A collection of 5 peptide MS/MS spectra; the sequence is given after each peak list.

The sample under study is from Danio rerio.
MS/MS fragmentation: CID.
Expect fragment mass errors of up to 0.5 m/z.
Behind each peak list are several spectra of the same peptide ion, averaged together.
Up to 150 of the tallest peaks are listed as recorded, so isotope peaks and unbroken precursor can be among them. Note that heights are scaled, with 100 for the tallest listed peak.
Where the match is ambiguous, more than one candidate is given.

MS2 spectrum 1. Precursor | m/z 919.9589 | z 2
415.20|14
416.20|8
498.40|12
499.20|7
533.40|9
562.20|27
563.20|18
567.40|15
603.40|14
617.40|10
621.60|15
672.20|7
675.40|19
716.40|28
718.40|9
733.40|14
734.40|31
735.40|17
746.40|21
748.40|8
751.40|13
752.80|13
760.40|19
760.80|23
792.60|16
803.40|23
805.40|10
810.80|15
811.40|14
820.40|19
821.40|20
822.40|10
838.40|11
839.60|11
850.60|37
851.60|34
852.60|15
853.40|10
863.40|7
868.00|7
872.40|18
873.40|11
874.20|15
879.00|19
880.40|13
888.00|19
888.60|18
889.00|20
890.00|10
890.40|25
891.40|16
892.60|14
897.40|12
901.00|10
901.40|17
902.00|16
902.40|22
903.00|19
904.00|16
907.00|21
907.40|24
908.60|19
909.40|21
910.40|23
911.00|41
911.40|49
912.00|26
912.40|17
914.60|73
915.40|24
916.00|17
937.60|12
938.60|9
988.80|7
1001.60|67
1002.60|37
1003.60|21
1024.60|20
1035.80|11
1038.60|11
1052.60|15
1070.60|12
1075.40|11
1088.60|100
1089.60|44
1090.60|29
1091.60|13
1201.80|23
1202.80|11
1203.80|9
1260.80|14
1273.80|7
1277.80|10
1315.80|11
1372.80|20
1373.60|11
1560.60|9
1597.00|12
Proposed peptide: FATFGNLSSPAAIM(ox)GNPK
Probability correct: 99%
Identified fragments:
1088.60	y11
914.60	y9
1001.60	y10
911.40	prec-18^2
1089.60	y11 isotope
1002.60	y10 isotope
734.40	b7-17
562.20	y5
907.40	b9-18
915.40	y9 isotope
1201.80	y12
746.40	y7
821.40	b8-17
1372.80	y14
820.40	b8-18
675.40	y6
760.40	y15^2
735.40	b7-17 isotope
733.40	b7-18
415.20	y4
751.40	b7
1070.60	y11-18
838.40	b8
1315.80	y13
1202.80	y12 isotope
822.40	b8-17 isotope
1277.80	b13

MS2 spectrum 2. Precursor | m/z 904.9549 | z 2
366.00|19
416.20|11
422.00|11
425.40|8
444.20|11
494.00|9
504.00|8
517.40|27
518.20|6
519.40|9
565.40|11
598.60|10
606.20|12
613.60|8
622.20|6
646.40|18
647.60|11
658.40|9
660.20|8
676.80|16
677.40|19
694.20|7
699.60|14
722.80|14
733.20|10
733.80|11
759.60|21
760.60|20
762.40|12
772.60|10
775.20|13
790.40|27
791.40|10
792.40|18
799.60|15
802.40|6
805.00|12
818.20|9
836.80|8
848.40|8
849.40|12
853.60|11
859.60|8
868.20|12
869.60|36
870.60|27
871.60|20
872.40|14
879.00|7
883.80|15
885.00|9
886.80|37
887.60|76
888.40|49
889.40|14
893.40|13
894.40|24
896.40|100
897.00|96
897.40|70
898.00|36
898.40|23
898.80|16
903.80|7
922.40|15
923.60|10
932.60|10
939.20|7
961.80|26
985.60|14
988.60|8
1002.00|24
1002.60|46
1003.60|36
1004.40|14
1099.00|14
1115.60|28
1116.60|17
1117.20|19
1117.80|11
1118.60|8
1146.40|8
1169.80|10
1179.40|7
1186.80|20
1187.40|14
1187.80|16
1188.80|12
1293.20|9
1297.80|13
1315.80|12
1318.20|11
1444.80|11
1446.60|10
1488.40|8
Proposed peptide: NSYEEALDQLETLKR
Probability correct: 99%
Identified fragments:
896.40	prec-18^2
887.60	y7
888.40	y7 isotope
1002.60	y8
1003.60	y8 isotope
1115.60	y9
790.40	b7-17
517.40	y4
759.60	y6
1186.80	y10
646.40	y5
1116.60	y9 isotope
922.40	b8
985.60	y8-17
1297.80	y11-18
1315.80	y11
606.20	b5-17
1444.80	y12
923.60	b8 isotope
791.40	b7-17 isotope
658.40	y11^2
1146.40	b10-17
848.40	y14^2
694.20	b6

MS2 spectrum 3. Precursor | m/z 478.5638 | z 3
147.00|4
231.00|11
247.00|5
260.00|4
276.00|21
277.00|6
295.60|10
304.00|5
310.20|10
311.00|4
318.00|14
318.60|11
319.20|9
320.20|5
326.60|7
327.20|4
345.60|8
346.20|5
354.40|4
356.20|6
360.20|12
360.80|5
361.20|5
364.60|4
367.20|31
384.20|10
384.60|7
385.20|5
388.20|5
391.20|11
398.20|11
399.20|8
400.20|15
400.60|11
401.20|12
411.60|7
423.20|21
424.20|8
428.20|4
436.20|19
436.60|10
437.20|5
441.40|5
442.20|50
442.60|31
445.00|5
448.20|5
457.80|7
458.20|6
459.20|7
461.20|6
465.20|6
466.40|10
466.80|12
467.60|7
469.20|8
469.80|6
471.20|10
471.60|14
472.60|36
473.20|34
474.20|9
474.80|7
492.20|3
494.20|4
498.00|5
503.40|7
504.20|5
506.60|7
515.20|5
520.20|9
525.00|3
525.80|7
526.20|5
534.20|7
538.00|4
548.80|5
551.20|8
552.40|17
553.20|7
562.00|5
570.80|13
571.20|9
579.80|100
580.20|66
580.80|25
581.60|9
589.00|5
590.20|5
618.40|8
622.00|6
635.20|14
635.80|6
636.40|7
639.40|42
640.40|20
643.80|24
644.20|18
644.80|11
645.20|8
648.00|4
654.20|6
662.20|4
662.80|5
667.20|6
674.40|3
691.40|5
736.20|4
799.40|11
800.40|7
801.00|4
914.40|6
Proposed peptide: FKPFDC(cam)SEIYK
Probability correct: 99%
Identified fragments:
579.80	y9^2
639.40	y5
472.60	prec-18^3
643.80	y10^2
276.00	b2
423.20	y3
640.40	y5 isotope
552.40	y4
400.20	y6^2
799.40	y6
398.20	b6^2
318.60	b5^2
310.20	y2
520.20	b4
424.20	y3 isotope
800.40	y6 isotope
914.40	y7

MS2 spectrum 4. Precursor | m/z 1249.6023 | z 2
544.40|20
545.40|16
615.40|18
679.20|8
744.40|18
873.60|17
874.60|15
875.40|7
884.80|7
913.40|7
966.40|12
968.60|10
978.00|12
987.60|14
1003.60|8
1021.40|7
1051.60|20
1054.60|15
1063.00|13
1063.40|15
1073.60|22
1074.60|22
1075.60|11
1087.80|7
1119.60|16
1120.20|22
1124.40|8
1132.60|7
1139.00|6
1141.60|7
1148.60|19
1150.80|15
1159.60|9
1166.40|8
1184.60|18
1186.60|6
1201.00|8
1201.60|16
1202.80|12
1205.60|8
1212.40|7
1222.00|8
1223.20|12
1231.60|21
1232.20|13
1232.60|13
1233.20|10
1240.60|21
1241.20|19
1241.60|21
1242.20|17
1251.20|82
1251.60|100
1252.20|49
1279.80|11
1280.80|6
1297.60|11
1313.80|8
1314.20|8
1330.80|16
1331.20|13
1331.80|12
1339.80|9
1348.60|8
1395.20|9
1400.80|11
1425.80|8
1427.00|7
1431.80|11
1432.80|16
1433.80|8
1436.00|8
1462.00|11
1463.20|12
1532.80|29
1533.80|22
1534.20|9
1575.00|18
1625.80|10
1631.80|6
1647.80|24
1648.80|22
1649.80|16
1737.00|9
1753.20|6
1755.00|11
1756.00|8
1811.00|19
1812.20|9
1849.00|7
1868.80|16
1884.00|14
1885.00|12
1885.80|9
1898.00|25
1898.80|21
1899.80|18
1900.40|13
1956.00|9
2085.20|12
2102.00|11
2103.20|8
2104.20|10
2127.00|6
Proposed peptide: LFIGGLSYDTTEQSLEEAFSKY
Probability correct: 99%
Identified fragments:
1532.80	y13
1898.00	y16
1647.80	y14
1533.80	y13 isotope
1073.60	y9
1648.80	y14 isotope
1240.60	prec-18^2
1898.80	y16 isotope
544.40	y4
1811.00	y15
744.40	y6
615.40	y5
873.60	y7
1330.80	y11
1201.60	y10
1119.60	y20^2
1063.40	y19^2
1884.00	b17
1885.00	b17 isotope
2102.00	b19
1297.60	b12
1431.80	y12
1755.00	b16
968.60	y8-18
1625.80	b15
1812.20	y15 isotope
1737.00	b16-18
1425.80	b13
2103.20	b19 isotope
1756.00	b16 isotope
1427.00	b13 isotope

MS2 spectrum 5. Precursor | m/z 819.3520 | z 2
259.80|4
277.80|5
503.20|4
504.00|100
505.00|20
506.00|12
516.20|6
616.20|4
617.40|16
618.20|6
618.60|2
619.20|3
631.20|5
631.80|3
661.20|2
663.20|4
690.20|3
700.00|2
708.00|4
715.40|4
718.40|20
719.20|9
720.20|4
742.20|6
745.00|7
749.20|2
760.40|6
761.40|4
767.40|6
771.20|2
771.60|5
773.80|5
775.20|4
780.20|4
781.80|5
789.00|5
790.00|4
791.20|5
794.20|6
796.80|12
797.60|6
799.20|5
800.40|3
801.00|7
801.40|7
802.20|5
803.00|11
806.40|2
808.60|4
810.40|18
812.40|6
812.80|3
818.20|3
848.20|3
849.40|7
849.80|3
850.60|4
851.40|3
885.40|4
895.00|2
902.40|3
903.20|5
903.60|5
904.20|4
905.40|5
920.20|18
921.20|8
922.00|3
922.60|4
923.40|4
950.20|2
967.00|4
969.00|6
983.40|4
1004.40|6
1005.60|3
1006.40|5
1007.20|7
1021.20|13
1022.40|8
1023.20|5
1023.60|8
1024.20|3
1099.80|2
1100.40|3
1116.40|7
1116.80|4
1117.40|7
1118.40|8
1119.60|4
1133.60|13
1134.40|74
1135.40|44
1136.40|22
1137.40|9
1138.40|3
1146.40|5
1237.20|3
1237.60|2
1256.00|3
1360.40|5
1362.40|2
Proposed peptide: QIC(cam)NDGTMTLPEC(cam)V
Probability correct: 99%
Identified fragments:
504.00	y4
1134.40	b10
1135.40	b10 isotope
505.00	y4 isotope
718.40	y6
810.40	prec-18^2
920.20	b8
617.40	y5
1021.20	b9
921.20	b8 isotope
1117.40	b10-17
849.40	y7
1116.40	b10-18
516.20	b4
631.20	b5
1360.40	b12
903.20	b8-17
771.20	b7-18